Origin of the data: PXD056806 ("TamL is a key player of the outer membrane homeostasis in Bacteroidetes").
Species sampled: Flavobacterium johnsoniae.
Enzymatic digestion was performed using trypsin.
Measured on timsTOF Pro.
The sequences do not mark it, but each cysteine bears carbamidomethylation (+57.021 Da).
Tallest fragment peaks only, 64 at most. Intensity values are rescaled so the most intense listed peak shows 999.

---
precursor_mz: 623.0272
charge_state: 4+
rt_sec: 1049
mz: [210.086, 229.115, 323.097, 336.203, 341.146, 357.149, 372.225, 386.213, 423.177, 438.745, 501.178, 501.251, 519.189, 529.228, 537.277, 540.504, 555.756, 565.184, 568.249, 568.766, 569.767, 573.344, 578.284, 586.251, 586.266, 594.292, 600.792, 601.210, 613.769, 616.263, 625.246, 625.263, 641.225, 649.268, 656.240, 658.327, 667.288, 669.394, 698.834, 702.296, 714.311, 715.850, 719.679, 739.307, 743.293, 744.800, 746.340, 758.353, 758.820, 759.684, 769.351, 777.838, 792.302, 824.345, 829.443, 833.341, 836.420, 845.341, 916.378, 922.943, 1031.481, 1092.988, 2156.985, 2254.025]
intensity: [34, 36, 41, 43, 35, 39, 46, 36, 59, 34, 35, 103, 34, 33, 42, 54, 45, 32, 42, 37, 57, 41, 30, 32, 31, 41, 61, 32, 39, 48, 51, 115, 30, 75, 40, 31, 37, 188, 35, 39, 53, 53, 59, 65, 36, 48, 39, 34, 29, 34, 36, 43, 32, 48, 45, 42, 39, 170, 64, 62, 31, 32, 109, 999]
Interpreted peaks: {"372.225": "y4", "669.394": "y7", "594.292": "y11^2", "658.327": "y12^2", "715.850": "y13^2", "501.251": "y14^3", "836.420": "y16^2", "568.766": "y22^4", "2156.985": "y21-H2O", "2254.025": "y22-H2O", "519.189": "int. DDKC", "601.210": "int. PDTDGD"}
Suggested sequence: GCPDTDGDGIADKDDKCPTVAGPK
Match probability: 90%
Lower-ranked matches: none
Precursor mass error: -2.0 ppm
Matched intensity: 42%
Backbone bonds with an ion: 8 of 23
Order not fixed by the main ion series: G1-C2, P3-D8, G9-I10, D14-C17, P18-V20, A21-K24